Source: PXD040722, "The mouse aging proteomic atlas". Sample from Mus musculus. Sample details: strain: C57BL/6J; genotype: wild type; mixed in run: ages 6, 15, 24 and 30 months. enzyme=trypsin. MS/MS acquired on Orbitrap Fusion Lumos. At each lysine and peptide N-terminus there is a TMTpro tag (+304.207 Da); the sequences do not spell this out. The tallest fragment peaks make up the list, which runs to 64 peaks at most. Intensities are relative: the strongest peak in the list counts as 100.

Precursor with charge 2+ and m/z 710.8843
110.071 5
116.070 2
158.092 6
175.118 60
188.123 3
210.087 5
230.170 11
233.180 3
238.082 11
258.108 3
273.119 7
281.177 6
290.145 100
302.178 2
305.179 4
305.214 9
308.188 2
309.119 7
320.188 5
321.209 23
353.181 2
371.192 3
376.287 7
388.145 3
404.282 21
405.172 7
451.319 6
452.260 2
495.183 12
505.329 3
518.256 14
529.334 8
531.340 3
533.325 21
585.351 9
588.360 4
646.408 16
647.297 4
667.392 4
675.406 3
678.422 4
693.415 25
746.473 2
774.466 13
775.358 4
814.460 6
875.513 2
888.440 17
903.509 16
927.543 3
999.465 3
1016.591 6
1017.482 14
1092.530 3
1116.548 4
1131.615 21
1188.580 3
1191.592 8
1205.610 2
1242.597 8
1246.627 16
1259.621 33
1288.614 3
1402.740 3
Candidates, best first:
* VELQELN(deam)DR [confident, 99%]
Modifications: deamidation on N7
Elemental formula: C54[13C]7H102N14[15N]2O22
Mass error: +0.7 ppm
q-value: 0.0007
Observed mass: 1419.754 Da
Peak identities:
110.071 5 none
116.070 2 none
158.092 6 y1-NH3
175.118 60 y1
188.123 3 none
210.087 5 none
230.170 11 none
233.180 3 none
238.082 11 none
258.108 3 internal QE
273.119 7 y2-NH3
281.177 6 none
290.145 100 y2
302.178 2 none
305.179 4 none
305.214 9 tag ion
308.188 2 none
309.119 7 none
320.188 5 none
321.209 23 none
353.181 2 internal ELQ-H2O
371.192 3 internal ELQ
376.287 7 a1
388.145 3 y3-NH3
404.282 21 b1
405.172 7 y3
451.319 6 none
452.260 2 none
495.183 12 none
505.329 3 a2
518.256 14 y4
529.334 8 none
531.340 3 none
533.325 21 b2
585.351 9 none
588.360 4 none
646.408 16 b3
647.297 4 y5
667.392 4 none
675.406 3 none
678.422 4 none
693.415 25 none
746.473 2 a4
774.466 13 b4
775.358 4 y6
814.460 6 none
875.513 2 a5
888.440 17 y7
903.509 16 b5
927.543 3 none
999.465 3 y8-H2O
1016.591 6 b6
1017.482 14 y8
1092.530 3 none
1116.548 4 none
1131.615 21 b7
1188.580 3 none
1191.592 8 none
1205.610 2 none
1242.597 8 none
1246.627 16 none
1259.621 33 none
1288.614 3 none
1402.740 3 none